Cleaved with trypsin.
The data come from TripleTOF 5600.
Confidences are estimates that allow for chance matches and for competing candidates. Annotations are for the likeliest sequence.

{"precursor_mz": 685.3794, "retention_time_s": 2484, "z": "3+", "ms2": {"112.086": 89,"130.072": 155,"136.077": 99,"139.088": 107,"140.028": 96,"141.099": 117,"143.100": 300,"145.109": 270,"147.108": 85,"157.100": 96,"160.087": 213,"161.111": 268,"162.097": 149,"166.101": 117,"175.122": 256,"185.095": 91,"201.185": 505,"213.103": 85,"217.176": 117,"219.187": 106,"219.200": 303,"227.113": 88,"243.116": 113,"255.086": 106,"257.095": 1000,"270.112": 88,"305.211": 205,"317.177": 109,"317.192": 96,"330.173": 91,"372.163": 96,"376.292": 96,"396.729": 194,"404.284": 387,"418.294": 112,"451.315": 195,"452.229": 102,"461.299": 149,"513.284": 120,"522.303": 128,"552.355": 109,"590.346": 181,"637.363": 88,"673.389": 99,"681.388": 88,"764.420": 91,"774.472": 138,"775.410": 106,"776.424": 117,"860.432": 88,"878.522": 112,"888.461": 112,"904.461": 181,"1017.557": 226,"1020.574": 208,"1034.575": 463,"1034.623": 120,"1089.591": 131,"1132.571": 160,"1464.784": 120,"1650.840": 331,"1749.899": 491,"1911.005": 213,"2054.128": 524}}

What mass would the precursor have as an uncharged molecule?
Result 2053.116 Da; calc: (m/z − 1.00728) × 3.

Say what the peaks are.
175.122 = y1 +R | 522.303 = y4 +FLS | 396.729 = y6(2+) +NR | 1034.575 = y8 +LE | 1464.784 = y12 | 1650.840 = y14 +GE | 404.284 = b1 +[+304.2054]-V | 461.299 = b2 +G | 590.346 = b3 +E | 775.410 = y6-17 | 904.461 = y7-17 | 1017.557 = y8-17 | 1132.571 = y9-17 | 673.389 = b4-18 | 888.461 = b13-17(2+) | 376.292 = a1 | 2054.128 = prec | 112.086 = imm R-17 | 305.211 = intact tag

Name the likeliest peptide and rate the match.
[+304.2054]-VGETTIDLENRFLSR (very high, 99%)